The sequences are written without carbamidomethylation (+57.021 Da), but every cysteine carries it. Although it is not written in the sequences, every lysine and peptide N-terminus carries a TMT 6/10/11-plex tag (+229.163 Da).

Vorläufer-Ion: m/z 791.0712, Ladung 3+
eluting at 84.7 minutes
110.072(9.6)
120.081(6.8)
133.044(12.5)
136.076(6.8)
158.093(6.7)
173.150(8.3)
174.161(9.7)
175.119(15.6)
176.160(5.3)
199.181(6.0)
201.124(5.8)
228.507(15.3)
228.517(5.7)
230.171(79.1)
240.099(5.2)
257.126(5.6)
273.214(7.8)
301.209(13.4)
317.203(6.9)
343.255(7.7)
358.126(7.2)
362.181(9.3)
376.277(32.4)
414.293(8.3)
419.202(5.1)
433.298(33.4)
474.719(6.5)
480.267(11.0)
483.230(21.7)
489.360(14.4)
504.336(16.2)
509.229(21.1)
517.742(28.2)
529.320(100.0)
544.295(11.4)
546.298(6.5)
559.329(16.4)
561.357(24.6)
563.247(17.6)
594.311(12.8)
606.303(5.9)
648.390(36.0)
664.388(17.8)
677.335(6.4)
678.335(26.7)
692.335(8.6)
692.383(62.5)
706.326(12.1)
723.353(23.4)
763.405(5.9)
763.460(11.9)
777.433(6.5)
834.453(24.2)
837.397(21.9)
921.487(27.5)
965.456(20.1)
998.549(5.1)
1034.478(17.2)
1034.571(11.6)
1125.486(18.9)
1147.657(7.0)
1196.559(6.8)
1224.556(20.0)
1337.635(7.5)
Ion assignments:
| m/z | ion |
|---|---|
| 133.044 | imm(C(cam)) |
| 136.076 | imm(Y) |
| 230.171 | whole tag |
| 317.203 | b1 |
| 376.277 | y1 |
| 433.298 | y2 |
| 480.267 | b2 |
| 504.336 | y3 |
| 561.357 | y4 |
| 594.311 | b3 |
| 648.390 | y5 |
| 706.326 | b4-17 |
| 723.353 | b4 |
| 777.433 | y6 |
| 834.453 | y7 |
| 837.397 | b5 |
| 921.487 | y8 |
| 965.456 | b6 |
| 1034.571 | y9 |
| 1125.486 | b7 |
| 1147.657 | y10 |
| 1196.559 | a8 |
| 1224.556 | b8 |
| 1337.635 | b9 |
Shortlist:
* SYNENQCVIISGESGAGK 99%
Elemental formula: C94[13C]8H165N25[15N]2O35S
Error: +1.1 ppm
Bonds covered: 17 of 17
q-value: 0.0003
Observed mass: 2370.192 Da
Order not fixed by the main ion series: none

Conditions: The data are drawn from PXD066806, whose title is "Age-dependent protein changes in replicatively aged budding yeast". The sample analysed here came from Saccharomyces cerevisiae. Sample conditions: strain: BY4743 (diploid); material: isolated nuclei. Digestion was done with trypsin. Note that the instrument was Q Exactive.